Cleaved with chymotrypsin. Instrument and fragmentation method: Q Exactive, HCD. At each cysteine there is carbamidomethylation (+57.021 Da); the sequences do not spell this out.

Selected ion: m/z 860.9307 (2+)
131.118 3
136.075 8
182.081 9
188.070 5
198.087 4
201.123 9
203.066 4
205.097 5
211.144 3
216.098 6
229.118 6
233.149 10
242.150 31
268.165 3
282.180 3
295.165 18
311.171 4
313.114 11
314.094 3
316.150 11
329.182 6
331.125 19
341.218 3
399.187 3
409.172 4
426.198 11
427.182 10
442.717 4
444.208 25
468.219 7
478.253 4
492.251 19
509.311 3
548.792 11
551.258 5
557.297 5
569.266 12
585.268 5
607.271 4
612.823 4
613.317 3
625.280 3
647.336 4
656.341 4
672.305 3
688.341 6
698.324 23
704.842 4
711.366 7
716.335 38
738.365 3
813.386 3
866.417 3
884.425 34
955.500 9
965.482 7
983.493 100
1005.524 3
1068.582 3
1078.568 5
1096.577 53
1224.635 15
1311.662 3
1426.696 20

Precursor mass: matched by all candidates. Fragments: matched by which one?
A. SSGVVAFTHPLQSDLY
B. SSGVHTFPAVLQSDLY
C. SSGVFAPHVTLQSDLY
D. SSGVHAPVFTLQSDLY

It's B: SSGVHTFPAVLQSDLY. Matches among the b and y ions: 13 for A, 20 for B, 13 for C and 14 for D.

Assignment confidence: confident, 99%
Matched peaks: 136.075 [Y immonium]; 182.081 [y1]; 198.087 [internal-QS-H2O]; 201.123 [internal-DL-CO]; 203.066 [internal-SD]; 216.098 [internal-QS]; 229.118 [internal-DL]; 242.150 [internal-LQ]; 268.165 [internal-PAV]; 295.165 [y2]; 311.171 [internal-LQS-H2O]; 313.114 [internal-QSD-H2O]; 316.150 [internal-SDL]; 329.182 [internal-LQS]; 331.125 [internal-QSD]; 341.218 [internal-VLQ]; 442.717 [b9(2+)]; 444.208 [internal-LQSD]; 468.219 [b5]; 492.251 [b10(2+)]; 509.311 [internal-PAVLQ]; 548.792 [b11(2+)]; 551.258 [b6-H2O]; 569.266 [b6]; 607.271 [y5-H2O]; 612.823 [b12(2+)]; 625.280 [y5]; 647.336 [b13-H2O(2+)]; 656.341 [b13(2+)]; 688.341 [a7]; 698.324 [b7-H2O]; 704.842 [b14-H2O(2+)]; 716.335 [b7]; 738.365 [y6]; 813.386 [b8]; 866.417 [b9-H2O]; 884.425 [b9]; 955.500 [a10]; 965.482 [b10-H2O]; 983.493 [b10]; 1005.524 [y9]; 1068.582 [a11]; 1078.568 [b11-H2O]; 1096.577 [b11]; 1224.635 [b12]; 1311.662 [b13]; 1426.696 [b14]